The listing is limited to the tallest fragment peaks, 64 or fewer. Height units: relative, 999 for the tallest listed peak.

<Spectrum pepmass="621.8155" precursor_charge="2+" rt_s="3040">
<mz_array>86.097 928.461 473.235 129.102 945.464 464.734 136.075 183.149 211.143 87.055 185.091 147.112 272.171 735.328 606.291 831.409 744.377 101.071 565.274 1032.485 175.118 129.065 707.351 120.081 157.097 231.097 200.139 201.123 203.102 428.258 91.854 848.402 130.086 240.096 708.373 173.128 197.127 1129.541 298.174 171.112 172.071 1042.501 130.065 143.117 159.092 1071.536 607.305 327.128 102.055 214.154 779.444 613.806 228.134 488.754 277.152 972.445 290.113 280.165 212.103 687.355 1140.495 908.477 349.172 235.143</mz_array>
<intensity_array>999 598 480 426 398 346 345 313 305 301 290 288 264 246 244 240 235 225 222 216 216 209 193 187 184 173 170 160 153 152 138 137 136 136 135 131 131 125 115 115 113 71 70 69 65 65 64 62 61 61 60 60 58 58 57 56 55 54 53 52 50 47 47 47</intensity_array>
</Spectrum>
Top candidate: LPSPLESQTDR
Confidence: 0.99
Mods: none | Precursor mass error: -7.0 ppm | Matched intensity: 38% | Backbone bonds with an ion: 7 of 10 | Protein's organism: Saccharomyces cerevisiae | Precursor neutral mass: 1241.616 Da
Ions assigned: 86.097 imm L/I | 473.235 y8^2 | 945.464 y8 | 183.149 a2 | 211.143 b2 | 735.328 y6 | 606.291 y5 | 101.071 imm Q | 565.274 y10^2 | 1032.485 y9 | 175.118 y1 | 848.402 y7 | 1129.541 y10 | 298.174 b3 | 102.055 imm E | 280.165 b3-18

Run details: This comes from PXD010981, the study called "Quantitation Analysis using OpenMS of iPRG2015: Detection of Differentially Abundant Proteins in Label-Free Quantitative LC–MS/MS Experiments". The sample originates from Saccharomyces cerevisiae. Benchmark study testing how statistical analysis affects the detection of differentially abundant proteins in label-free LC-MS/MS. Four samples with a constant yeast tryptic digest background were spiked with six proteins at different known amounts, and each sample was analysed in three acquisitions. This project holds the OpenMS analysis exported to mzTab. The sample: strain: S288c (ATCC 204508); material: tryptic digest of whole cells with spiked-in protein digests; spike-in mixture: sample 1. The proteins underwent trypsin digestion. Which instrument and fragmentation? Q Exactive and HCD.